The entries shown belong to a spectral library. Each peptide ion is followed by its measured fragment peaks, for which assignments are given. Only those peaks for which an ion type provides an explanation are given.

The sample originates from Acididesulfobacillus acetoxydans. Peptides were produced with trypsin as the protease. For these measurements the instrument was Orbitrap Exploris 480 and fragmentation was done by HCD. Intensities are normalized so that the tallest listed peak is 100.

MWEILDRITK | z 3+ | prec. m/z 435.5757
104.054|100 imm M
129.104|30 y1-H2O
159.093|33 imm W
215.142|21 int IT
290.133|57 a2
316.131|20 int WE
429.774|26 y7²⁺
485.294|41 y8-H2O²⁺
494.296|29 y8²⁺
517.350|14 y4
578.823|18 y9-NH3²⁺
587.337|19 y9²⁺
632.374|24 y5
745.461|42 y6
858.548|47 y7
Conf.: almost certain

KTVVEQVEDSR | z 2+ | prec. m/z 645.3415
101.108|16 a1
175.120|16 y1
212.142|9 b2-H2O
230.151|10 b2
262.153|77 y2
329.221|9 b3
377.179|6 y3
400.292|6 a4
428.288|8 b4
506.226|8 y4
557.329|6 b5
581.288|8 y10²⁺
605.293|14 y5
636.330|25 prec-H2O²⁺
636.829|38 prec-NH3²⁺
733.351|28 y6
862.394|67 y7
961.464|67 y8
1028.532|29 b9
1060.532|63 y9
1143.578|9 y10-H2O
1144.554|10 y10-NH3
1161.572|100 y10
Conf.: almost certain

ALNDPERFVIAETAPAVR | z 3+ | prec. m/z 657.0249
102.056|7 imm E
120.082|14 imm F
157.134|100 a2
175.121|11 y1
185.130|34 b2
200.141|9 int LN-CO
201.089|5 int AE
228.136|6 int LN
442.279|28 y4
513.319|9 y5
521.774|8 b9²⁺
614.364|27 y6
743.409|18 y7
778.437|24 y14²⁺
778.934|26 y14²⁺ M+1
814.441|41 y8
835.962|7 y15²⁺
884.462|6 y16-NH3²⁺
889.469|5 b17-NH3²⁺
892.972|19 y16²⁺
927.534|9 y9
1042.544|22 b9
1155.624|11 b10
Conf.: almost certain

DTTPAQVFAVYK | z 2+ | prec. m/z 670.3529
101.072|5 imm Q
120.081|5 imm F
129.103|10 y1-H2O
130.087|6 y1-NH3
136.077|10 imm Y
141.103|13 int PA-CO
143.119|3 int AV-CO
147.114|15 y1
169.098|14 int PA
171.114|5 int AV
189.088|12 a2
199.072|38 b2-H2O
199.109|4 int TP
200.104|3 int AQ
217.084|16 b2
297.157|24 int PAQ
300.121|48 b3-H2O
310.177|29 y2
318.185|5 int VFA
396.225|10 int PAQV
409.243|7 y3
417.255|3 int VFAV
480.282|12 y4
503.272|8 y9-NH3²⁺
511.790|93 y9²⁺
543.295|7 int PAQVF
553.310|23 y10-H2O²⁺
562.312|18 y10²⁺
614.333|20 int PAQVFA
627.353|29 y5
661.352|3 prec-H2O²⁺
726.424|28 y6
837.451|11 y7-NH3
854.482|40 y7
908.500|3 y8-NH3
925.520|41 y8
1022.573|100 y9
1123.628|9 y10
Conf.: almost certain